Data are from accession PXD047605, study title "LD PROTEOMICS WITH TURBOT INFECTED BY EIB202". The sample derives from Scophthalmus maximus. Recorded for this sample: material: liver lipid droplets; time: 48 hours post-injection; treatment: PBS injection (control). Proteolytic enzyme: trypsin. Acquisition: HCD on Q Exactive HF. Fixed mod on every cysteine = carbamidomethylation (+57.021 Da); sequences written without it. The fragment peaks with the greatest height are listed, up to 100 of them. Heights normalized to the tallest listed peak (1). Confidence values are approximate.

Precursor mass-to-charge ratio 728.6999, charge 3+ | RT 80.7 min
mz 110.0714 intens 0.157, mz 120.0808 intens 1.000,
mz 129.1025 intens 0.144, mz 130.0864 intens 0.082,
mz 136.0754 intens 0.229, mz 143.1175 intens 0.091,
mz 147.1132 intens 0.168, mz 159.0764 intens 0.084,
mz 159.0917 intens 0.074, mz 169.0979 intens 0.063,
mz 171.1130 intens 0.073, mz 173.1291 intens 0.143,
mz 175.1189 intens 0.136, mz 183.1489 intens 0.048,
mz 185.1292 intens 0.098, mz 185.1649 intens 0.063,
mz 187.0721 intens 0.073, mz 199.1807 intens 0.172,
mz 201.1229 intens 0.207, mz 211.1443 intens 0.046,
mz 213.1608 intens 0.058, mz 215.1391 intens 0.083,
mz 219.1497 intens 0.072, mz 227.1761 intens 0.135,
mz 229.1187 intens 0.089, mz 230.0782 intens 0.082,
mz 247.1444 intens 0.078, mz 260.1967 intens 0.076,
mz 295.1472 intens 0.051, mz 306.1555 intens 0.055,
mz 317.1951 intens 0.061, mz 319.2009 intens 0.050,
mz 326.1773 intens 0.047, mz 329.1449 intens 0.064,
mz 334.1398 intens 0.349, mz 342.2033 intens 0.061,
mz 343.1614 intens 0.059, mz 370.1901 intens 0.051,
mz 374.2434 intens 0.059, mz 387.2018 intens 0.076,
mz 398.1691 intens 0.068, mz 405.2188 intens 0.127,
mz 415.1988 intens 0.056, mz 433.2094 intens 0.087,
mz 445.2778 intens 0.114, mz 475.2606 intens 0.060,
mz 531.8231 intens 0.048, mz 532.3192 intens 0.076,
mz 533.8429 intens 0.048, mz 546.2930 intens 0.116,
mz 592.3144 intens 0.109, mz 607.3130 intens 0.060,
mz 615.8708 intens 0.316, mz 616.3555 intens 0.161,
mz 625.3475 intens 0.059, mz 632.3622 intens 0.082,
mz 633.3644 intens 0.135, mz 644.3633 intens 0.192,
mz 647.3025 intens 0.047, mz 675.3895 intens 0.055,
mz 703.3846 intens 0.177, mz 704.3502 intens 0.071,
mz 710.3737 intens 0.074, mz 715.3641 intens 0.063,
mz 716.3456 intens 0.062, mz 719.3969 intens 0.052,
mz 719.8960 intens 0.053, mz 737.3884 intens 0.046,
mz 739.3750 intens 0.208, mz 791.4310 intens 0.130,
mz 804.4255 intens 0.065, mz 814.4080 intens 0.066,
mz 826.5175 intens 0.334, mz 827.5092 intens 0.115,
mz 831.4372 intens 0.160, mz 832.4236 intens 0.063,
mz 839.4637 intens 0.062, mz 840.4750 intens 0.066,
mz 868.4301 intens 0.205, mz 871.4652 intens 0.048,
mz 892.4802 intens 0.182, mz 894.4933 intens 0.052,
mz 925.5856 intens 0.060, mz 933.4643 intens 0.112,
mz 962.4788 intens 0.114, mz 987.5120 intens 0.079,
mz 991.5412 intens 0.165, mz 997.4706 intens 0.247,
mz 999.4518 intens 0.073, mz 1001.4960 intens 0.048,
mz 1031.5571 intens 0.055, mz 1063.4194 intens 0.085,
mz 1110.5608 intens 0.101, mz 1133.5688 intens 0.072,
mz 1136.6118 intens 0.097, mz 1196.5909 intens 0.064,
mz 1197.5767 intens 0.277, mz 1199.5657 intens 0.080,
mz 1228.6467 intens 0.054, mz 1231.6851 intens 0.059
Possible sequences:
1. ADFVLLDNVSLEEFM(ox)ANLK	99%
Calculated monoisotopic mass: 2183.0820 Da
Matched intensity: 37%
Backbone bonds with an ion: 14 of 18
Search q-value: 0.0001
Stretches of unproven order: A1-D2, L6-V9
Fragment assignments: Imm-F at 120.0808; y1-H2O at 129.1025; y1-NH3 at 130.0864; y1 at 147.1132; a2 at 159.0764; b2 at 187.0721; y2 at 260.1967; DNV internal at 329.1449; b3 at 334.1398; LLD internal at 342.2033; LDN internal at 343.1614; y6++ at 370.1901; y3 at 374.2434; b4-H2O at 415.1988; b4 at 433.2094; y4 at 445.2778; b5 at 546.2930; y5 at 592.3144; y6 at 739.3750; y7-CH4SO at 804.4255; y7 at 868.4301; y8-CH4SO at 933.4643; b9 at 987.5120; y8 at 997.4706; y9 at 1110.5608; y10 at 1197.5767